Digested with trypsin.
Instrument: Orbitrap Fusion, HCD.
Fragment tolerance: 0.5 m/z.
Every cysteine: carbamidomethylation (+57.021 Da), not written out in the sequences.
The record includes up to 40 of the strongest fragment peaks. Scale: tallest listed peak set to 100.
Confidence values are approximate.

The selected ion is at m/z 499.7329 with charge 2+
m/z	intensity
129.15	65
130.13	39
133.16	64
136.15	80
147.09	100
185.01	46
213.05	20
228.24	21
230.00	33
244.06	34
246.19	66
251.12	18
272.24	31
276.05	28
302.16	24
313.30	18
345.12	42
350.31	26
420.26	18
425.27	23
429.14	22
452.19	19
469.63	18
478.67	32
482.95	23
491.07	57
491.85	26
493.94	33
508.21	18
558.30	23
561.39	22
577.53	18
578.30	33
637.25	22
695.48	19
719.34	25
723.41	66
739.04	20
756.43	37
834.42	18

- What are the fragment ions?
  147.09,y1
246.19,y2
508.21,y4
723.41,y6
276.05,b2
129.15,y1-H2O
228.24,y2-H2O
637.25,b5-NH3
834.42,b7-H2O
133.16,a1
345.12,y3 or b3-H2O
136.15,imm. Y

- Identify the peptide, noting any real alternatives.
  CDSQYVVK, firm, 99%

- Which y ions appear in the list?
  y1, y2, y4 and y6.